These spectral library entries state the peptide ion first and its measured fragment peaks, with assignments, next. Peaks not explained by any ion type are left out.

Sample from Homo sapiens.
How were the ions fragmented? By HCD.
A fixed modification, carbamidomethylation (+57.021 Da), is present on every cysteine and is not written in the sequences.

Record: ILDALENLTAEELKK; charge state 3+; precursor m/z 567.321
129.1023:71 (y1-H2O) / 130.0863:17 (y1-NH3)
147.1127:25 (y1) / 199.1803:100 (a2)
227.1752:30 (b2) / 275.2078:21 (y2)
300.1550:59 (int LDA) / 342.2007:15 (b3)
388.2906:16 (y3) / 517.3355:15 (y4)
646.3781:15 (y5) / 717.4122:30 (y6)
931.5434:16 (y8) / 1045.5901:34 (y9)
1174.6243:19 (y10)
Confidence in the match: confident

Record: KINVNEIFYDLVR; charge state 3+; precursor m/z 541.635
102.0555:10 (immonium E) / 120.0811:100 (immonium F)
136.0758:42 (immonium Y) / 175.1191:31 (y1)
186.1237:4 (int NV-CO) / 201.1236:4 (int DL-CO)
214.1186:6 (int NV) / 229.1183:7 (int DL)
244.0927:9 (int NE) / 257.1608:8 (y2-NH3)
274.1873:7 (y2) / 279.0970:5 (int YD)
283.1440:11 (int FY-CO) / 311.1381:5 (int FY)
339.2020:4 (b3-NH3) / 356.2297:6 (b3)
357.1763:4 (int NEI) / 387.2712:41 (y3)
392.1813:5 (int YDL) / 426.1659:13 (int FYD)
455.2977:9 (b4) / 457.2048:11 (int NVNE)
485.2719:5 (y4-NH3) / 502.2984:40 (y4)
552.3155:9 (b5-NH3) / 569.3417:5 (b5)
665.3614:51 (y5) / 670.3869:7 (a6)
680.3705:5 (b6-H2O) / 681.3582:12 (b6-NH3)
698.3829:32 (b6) / 794.4388:4 (b7-NH3)
811.4700:7 (b7) / 812.4297:66 (y6)
Confidence in the match: confident